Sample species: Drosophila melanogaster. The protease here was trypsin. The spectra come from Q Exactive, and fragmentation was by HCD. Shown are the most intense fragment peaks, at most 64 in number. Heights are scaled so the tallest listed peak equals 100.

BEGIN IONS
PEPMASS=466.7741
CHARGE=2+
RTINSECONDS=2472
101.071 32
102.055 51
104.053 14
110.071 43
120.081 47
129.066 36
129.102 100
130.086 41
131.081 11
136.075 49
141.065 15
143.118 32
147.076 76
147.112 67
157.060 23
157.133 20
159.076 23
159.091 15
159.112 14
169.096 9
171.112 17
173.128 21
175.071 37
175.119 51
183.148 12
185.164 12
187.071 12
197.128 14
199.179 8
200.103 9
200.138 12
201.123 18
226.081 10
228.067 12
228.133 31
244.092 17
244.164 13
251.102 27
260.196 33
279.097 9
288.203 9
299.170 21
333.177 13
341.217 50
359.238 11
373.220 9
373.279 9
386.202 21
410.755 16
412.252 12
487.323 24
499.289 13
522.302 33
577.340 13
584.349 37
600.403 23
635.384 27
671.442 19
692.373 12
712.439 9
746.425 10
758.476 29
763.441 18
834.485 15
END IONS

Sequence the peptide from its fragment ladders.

The 2+ precursor ion, m/z 466.7741, has neutral mass 931.534 Da.

Reading the y ions from the C-terminus, with water plus a proton (19.018) as the start:
y1 147.112: +128.094 = K
y2 260.196: +113.084 = L/I
y3 373.279: +113.083 = L/I
y4 487.323: +114.044 = N
y5 600.403: +113.080 = L/I
y6 671.442: +71.039 = A
y7 758.476: +87.034 = S
From: last y ion; to: whole peptide (MH+); difference: 174.06 = possibly A + C, or S + S

Combined: <174.06>SALNLLK. These steps give only the mass of each gap. Any L could be I.

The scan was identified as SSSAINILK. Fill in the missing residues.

The gap of 174.06 is SS, calculated 174.064.
Total: 931.534 Da calculated, 931.534 Da from the precursor.

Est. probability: 0.99
Peak annotations:
y1-18 129.102
y1-17 130.086
a2 147.076
y1 147.112
b2-18 157.060
b2 175.071
b3-18 244.092
y4^2 244.164
y2 260.196
int. AIN 299.170
int. INI 341.217
y3 373.279
int. SAIN 386.202
int. AINI 412.252
y4 487.323
y5 600.403
y6 671.442
y7 758.476